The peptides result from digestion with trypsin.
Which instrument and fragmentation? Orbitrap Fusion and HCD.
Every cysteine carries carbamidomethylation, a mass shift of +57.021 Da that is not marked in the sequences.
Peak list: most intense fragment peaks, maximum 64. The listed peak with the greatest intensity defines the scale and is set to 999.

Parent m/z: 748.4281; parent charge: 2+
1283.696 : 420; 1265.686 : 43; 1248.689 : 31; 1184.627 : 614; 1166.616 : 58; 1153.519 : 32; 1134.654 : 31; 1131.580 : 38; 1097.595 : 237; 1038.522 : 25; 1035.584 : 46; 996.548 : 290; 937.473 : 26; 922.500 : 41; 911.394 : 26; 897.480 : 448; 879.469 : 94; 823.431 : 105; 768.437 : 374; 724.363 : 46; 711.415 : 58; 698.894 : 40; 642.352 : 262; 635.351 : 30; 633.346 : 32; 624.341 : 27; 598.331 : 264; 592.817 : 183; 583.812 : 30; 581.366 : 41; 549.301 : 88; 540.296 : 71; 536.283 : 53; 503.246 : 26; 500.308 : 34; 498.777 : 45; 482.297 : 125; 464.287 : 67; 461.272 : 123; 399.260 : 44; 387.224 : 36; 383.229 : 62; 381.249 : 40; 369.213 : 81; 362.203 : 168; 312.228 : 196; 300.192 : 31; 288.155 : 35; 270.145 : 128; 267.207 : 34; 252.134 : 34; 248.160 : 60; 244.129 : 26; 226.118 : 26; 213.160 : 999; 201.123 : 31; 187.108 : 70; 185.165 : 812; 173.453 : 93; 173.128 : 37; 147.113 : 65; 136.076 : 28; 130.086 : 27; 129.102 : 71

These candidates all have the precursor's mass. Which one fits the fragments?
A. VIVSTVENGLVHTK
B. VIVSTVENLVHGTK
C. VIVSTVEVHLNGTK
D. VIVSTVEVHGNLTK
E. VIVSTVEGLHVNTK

Answer: E
The b and y ion matches total 18 for A, 18 for B, 18 for C, 18 for D and 24 for E.

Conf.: firm, 99%
Peak annotations: y1 = 147.113, y2 = 248.160, y3 = 362.203, y4 = 461.272, y5 = 598.331, y6 = 711.415, y7 = 768.437, y8 = 897.480, y9 = 996.548, y9^2 = 498.777, y10 = 1097.595, y10^2 = 549.301, y11 = 1184.627, y11^2 = 592.817, y12 = 1283.696, y12^2 = 642.352, y13^2 = 698.894, b2 = 213.160, b3 = 312.228, b4 = 399.260, b5 = 500.308, b10 = 1035.584, b11 = 1134.654, b12 = 1248.689, y1-18 = 129.102, y1-17 = 130.086, y8-18 = 879.469, y10-18^2 = 540.296, y11-18 = 1166.616, y11-18^2 = 583.812, y12-18 = 1265.686, y12-18^2 = 633.346, b4-18 = 381.249, b5-18 = 482.297, b6-18 = 581.366, a2 = 185.165, TV-28 internal = 173.128, VS internal = 187.108, TV internal = 201.123, VST-18 internal = 270.145, VST internal = 288.155, IVS internal = 300.192, VSTV internal = 387.224